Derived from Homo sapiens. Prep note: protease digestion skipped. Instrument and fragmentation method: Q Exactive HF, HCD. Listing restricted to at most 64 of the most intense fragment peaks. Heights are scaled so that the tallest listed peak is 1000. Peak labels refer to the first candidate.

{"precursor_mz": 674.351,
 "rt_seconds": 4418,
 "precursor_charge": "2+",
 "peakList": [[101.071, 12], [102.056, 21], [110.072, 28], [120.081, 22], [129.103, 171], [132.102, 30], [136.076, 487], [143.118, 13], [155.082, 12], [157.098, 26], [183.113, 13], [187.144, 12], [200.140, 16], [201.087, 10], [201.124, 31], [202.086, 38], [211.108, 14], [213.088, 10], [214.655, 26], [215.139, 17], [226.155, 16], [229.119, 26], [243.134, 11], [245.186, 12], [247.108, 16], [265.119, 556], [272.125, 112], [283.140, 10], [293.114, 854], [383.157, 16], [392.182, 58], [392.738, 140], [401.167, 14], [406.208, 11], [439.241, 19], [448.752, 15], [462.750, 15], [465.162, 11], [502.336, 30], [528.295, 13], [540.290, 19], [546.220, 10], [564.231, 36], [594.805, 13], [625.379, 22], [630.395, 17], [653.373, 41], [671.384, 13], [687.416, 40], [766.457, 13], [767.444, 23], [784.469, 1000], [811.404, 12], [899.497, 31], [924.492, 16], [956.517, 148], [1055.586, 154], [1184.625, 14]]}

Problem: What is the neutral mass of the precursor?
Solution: Computed: 1346.687 Da. Method: (m/z − 1.00728) × 2.

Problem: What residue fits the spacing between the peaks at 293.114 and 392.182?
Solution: The step is 99.068; valine (V) has residue mass 99.068 and matches it.

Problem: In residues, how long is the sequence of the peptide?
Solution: It has 12 residues.

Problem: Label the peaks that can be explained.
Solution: 101.071: Imm-Q, 102.056: Imm-E, 129.103: internal VG-CO, 132.102: y1, 136.076: Imm-Y, 155.082: internal PG, 157.098: internal VG, 187.144: internal TL-CO, 201.124: internal EV-CO, 211.108: internal EV-H2O, 213.088: internal DP, 215.139: internal TL, 229.119: internal EV, 245.186: y2, 265.119: a2, 272.125: internal VGD, 283.140: internal PGQ, 293.114: b2, 392.182: b3, 392.738: y7++, 401.167: internal EVGD, 439.241: internal PGQR, 502.336: y4, 528.295: y10++, 540.290: internal PGQRT, 546.220: b5-H2O, 564.231: b5, 630.395: y5, 653.373: internal PGQRTL, 687.416: y6, 766.457: y7-H2O, 767.444: y7-NH3, 784.469: y7, 899.497: y8, 956.517: y9, 1055.586: y10, 1184.625: y11

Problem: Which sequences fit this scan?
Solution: YEVGDPGQRTLL (prob. 99%)